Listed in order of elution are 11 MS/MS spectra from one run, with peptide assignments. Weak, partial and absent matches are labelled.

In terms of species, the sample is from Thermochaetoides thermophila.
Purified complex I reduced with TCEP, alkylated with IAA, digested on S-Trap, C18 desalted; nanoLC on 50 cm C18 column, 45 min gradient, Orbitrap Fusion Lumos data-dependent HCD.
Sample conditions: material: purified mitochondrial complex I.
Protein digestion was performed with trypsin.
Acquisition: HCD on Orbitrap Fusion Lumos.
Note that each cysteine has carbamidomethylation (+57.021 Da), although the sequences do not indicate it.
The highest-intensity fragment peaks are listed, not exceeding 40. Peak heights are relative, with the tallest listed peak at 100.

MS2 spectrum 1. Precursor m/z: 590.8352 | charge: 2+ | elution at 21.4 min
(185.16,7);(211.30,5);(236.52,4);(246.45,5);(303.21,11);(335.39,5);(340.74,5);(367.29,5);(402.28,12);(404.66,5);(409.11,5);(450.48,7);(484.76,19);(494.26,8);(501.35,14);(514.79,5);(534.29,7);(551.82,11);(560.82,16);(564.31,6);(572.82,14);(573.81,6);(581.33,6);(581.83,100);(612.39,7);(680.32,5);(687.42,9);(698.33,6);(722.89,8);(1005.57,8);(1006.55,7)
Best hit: LVKEGEVVKR + an aluminium ion in place of three protons (+23.958 Da) (site open), fairly confident
Protein's organism: Chaetomium thermophilum
Ions assigned:
185.16 → a2
303.21 → y2
402.28 → y3
484.76 → y8^2+
494.26 → b4
501.35 → y4
534.29 → y9^2+
581.83 → prec-H2O^2+
612.39 → y5-H2O
680.32 → b6
687.42 → y6
1006.55 → b9

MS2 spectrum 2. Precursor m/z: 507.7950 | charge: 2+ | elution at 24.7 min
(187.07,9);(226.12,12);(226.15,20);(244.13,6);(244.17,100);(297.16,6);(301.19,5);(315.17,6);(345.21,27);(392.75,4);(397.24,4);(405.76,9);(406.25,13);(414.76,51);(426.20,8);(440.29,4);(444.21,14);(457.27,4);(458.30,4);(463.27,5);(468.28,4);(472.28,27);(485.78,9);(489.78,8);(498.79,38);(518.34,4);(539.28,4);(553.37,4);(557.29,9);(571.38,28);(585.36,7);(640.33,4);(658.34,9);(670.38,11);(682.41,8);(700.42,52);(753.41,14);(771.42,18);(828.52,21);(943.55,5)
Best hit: ADKELLTPK, confident
Share of listed intensity explained: 89%
Protein's organism: Chaetomium thermophilum
Ions assigned:
187.07 → b2
226.15 → y2-H2O
244.13 → internal-DK
244.17 → y2
297.16 → b3-H2O
315.17 → b3
345.21 → y3
405.76 → y7-H2O^2+
406.25 → y7-NH3^2+
414.76 → y7^2+
426.20 → b4-H2O
440.29 → y4-H2O
444.21 → b4
457.27 → internal-ELLT
458.30 → y4
463.27 → y8-H2O^2+
472.28 → y8^2+
498.79 → prec-H2O^2+
539.28 → b5-H2O
553.37 → y5-H2O
557.29 → b5
571.38 → y5
670.38 → b6
682.41 → y6-H2O
700.42 → y6
753.41 → b7-H2O
771.42 → b7
828.52 → y7
943.55 → y8

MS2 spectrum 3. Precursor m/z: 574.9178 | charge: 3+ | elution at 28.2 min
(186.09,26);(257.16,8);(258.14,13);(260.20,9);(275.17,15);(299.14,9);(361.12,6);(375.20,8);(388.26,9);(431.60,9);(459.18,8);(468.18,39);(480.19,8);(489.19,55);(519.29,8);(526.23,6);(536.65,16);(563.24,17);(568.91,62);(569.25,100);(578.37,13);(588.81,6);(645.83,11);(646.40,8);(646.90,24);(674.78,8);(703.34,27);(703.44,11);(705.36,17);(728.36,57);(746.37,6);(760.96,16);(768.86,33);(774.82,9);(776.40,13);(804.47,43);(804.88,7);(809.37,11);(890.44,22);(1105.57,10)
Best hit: unassigned

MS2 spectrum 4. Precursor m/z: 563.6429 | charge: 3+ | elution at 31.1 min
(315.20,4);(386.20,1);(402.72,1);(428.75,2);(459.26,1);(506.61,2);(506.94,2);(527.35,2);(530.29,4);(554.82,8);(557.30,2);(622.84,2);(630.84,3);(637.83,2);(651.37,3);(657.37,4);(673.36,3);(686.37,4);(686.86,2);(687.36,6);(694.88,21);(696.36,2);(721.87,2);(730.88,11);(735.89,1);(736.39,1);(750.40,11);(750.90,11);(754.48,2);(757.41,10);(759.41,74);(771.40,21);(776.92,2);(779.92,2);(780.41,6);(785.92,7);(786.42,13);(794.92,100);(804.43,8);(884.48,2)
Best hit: VAESVREIFGREPAK via the M+1 peak, confident
Share of listed intensity explained: 84%
Protein's organism: Chaetomium thermophilum
Ions assigned:
315.20 → y3
386.20 → b7^2+
402.72 → y7^2+
459.26 → y8^2+
506.61 → y13^3+
506.94 → y13^3+ 13C
530.29 → y14^3+
557.30 → prec-H2O^3+
622.84 → b11^2+
651.37 → y11^2+
657.37 → y6
686.37 → y12-NH3^2+
687.36 → b12^2+
694.88 → y12^2+
735.89 → b13^2+
736.39 → b13^2+ 13C
750.40 → y13-H2O^2+
750.90 → y13-NH3^2+
759.41 → y13^2+
771.40 → b7
785.92 → y14-H2O^2+
786.42 → y14-H2O^2+ 13C
794.92 → y14^2+
804.43 → y7
884.48 → b8

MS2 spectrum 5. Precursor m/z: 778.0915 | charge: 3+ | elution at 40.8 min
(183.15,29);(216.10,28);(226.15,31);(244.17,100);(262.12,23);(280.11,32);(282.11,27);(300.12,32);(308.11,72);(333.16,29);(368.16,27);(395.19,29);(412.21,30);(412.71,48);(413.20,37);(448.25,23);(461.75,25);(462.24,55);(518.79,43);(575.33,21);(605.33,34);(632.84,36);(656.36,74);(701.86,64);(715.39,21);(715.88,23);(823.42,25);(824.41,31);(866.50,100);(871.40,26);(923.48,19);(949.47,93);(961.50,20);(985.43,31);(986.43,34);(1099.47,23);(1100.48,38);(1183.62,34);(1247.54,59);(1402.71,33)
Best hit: KPAFN(deam)QHVLLDTTPLPDSIPK, leaning
Ions assigned:
226.15 → b2
244.17 → y2
282.11 → internal-PDS-H2O
300.12 → internal-PDS
412.71 → b7^2+
413.20 → internal-LPDS
462.24 → b8^2+
518.79 → b9^2+
575.33 → b10^2+
632.84 → b11^2+
656.36 → y6
824.41 → b7
866.50 → y8
923.48 → b8
1183.62 → y11

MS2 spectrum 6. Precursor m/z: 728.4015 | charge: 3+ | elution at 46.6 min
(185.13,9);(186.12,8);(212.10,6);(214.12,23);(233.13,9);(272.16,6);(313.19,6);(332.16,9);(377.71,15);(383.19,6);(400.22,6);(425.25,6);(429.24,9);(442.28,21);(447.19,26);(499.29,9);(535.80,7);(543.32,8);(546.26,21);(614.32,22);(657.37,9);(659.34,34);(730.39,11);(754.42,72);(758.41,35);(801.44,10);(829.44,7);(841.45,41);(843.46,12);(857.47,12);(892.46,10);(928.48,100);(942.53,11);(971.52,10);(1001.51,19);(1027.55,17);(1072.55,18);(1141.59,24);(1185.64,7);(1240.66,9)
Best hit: LAPYADVLVVNVSSPNTPGLR via the M+1 peak, confident
Share of listed intensity explained: 70%
Protein's organism: Chaetomium thermophilum
Ions assigned:
185.13 → b2
186.12 → internal-VN-CO
212.10 → internal-PN
214.12 → internal-VN
313.19 → internal-VVN
332.16 → internal-APY
377.71 → y7^2+
425.25 → y4-NH3
442.28 → y4
447.19 → internal-PYAD
543.32 → y5
546.26 → internal-PYADV
657.37 → y6
659.34 → internal-PYADVL
754.42 → y7
841.45 → y8
843.46 → b8
928.48 → y9
942.53 → b9
1027.55 → y10
1141.59 → y11
1240.66 → y12

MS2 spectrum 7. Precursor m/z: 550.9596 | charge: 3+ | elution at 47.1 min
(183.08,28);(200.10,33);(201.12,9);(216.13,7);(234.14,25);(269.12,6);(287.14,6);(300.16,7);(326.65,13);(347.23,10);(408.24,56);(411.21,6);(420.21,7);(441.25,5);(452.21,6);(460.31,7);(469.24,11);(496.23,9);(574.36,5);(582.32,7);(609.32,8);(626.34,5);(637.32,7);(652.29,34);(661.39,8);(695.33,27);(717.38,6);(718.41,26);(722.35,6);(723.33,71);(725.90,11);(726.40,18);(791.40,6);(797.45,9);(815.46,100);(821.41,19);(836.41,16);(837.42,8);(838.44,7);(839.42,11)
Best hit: AQSIIDALPGSNLLSK, carrying an aluminium ion in place of three protons (+23.958 Da) at an undetermined site, fairly confident
Protein's organism: Chaetomium thermophilum
Ions assigned:
183.08 → b2-NH3
200.10 → b2
201.12 → internal-SI
216.13 → y2-H2O
234.14 → y2
269.12 → b3-H2O
287.14 → b3
347.23 → y3
408.24 → y8^2+
460.31 → y4
469.24 → internal-PGSNL
574.36 → y5
582.32 → internal-PGSNLL
652.29 → b6
661.39 → y6
695.33 → a7
717.38 → y14-H2O^2+
718.41 → y7
723.33 → b7
797.45 → y8-H2O
815.46 → y8
836.41 → b8

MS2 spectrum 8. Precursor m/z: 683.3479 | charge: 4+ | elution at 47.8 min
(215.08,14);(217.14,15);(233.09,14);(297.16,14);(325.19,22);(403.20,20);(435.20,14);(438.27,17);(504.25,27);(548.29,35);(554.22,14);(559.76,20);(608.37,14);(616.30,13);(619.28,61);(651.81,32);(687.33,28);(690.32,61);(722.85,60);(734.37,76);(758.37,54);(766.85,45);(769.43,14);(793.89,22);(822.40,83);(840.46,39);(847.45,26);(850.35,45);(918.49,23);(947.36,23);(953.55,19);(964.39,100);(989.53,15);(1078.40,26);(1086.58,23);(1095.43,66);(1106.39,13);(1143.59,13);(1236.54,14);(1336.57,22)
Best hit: YARPSDYAHGLAAAAAGPAALWLMER via the M+1 peak, confident
Share of listed intensity explained: 49%
Protein's organism: Chaetomium thermophilum
Ions assigned:
297.16 → internal-AAGP
435.20 → y3
548.29 → y4
559.76 → b10^2+
616.30 → b11^2+
651.81 → b12^2+
687.33 → b13^2+
690.32 → b6
722.85 → b14^2+
734.37 → y5
758.37 → b15^2+
793.89 → b16^2+
822.40 → b17^2+
847.45 → y6
918.49 → y7
989.53 → y8
1086.58 → y9
1143.59 → y10

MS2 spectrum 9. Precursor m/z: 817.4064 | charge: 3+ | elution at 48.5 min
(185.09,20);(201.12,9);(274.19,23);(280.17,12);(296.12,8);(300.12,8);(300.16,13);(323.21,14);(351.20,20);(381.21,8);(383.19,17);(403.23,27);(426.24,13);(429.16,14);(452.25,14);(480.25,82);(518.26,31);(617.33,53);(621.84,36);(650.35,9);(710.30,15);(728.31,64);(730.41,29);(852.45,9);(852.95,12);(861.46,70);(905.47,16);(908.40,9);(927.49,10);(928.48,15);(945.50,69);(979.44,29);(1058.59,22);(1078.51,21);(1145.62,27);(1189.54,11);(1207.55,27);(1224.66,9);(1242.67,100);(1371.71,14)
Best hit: LADPDSEPPGVEPSLQSLVDEVR via the M+1 peak, confident
Share of listed intensity explained: 91%
Protein's organism: Chaetomium thermophilum
Ions assigned:
185.09 → internal-PS
201.12 → internal-SL
274.19 → y2
300.12 → internal-PDS
300.16 → b3
351.20 → internal-PPGV
383.19 → internal-PGVE
403.23 → y3
426.24 → internal-PSLQ
429.16 → internal-PDSE
480.25 → internal-PPGVE
518.26 → y4
617.33 → y5
621.84 → y11^2+
710.30 → b7-H2O
728.31 → b7
730.41 → y6
852.45 → y16-H2O^2+
852.95 → y16-NH3^2+
861.46 → y16^2+
927.49 → y8-H2O
928.48 → y8-NH3
945.50 → y8
979.44 → b10
1058.59 → y9
1078.51 → b11
1145.62 → y10
1189.54 → b12-H2O
1207.55 → b12
1224.66 → y11-H2O
1242.67 → y11
1371.71 → y12

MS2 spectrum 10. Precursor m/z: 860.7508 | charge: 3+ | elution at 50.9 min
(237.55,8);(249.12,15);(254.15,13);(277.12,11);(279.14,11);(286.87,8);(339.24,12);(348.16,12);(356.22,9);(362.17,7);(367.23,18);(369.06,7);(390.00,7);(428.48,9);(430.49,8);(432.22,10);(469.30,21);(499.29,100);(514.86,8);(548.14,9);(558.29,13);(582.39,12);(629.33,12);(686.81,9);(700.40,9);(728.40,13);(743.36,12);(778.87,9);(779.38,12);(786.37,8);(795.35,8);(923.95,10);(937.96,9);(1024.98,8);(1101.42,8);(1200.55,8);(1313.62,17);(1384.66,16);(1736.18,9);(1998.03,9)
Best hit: EFALANSLYWALAEGHACEISAR via the M+1 peak, fairly confident
Share of listed intensity explained: 20%
Protein's organism: Chaetomium thermophilum
Ions assigned:
249.12 → a2
277.12 → b2
348.16 → b3
558.29 → y5-NH3
923.95 → y16^2+
1200.55 → y11
1313.62 → y12
1384.66 → y13

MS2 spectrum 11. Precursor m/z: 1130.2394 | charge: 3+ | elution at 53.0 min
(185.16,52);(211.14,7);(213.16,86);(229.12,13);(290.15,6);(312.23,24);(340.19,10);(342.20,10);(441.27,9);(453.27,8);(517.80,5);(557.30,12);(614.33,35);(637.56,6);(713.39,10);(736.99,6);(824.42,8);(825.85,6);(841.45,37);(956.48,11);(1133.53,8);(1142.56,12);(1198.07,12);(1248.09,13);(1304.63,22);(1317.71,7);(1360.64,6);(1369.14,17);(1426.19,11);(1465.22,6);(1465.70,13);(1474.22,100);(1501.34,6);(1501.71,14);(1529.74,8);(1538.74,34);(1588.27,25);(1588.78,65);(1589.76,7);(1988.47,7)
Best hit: IVVEPLELTQAFRNFEGGSSAWDQVGPGIDR via the M+1 peak, confident
Share of listed intensity explained: 89%
Protein's organism: Chaetomium thermophilum
Ions assigned:
185.16 → a2
211.14 → internal-PL
213.16 → b2
229.12 → internal-VE
290.15 → y2
312.23 → b3
340.19 → internal-EPL
441.27 → b4
453.27 → internal-PLEL
557.30 → y5
614.33 → y6
713.39 → y7
824.42 → y8-NH3
841.45 → y8
956.48 → y9
1133.53 → y21^2+
1142.56 → y10
1248.09 → y23^2+
1304.63 → y24^2+
1360.64 → y25-NH3^2+
1369.14 → y25^2+
1465.22 → y27-H2O^2+
1465.70 → y27-NH3^2+
1474.22 → y27^2+
1501.71 → y15
1529.74 → y28-H2O^2+
1538.74 → y28^2+
1588.27 → y29^2+
1588.78 → y29^2+ 13C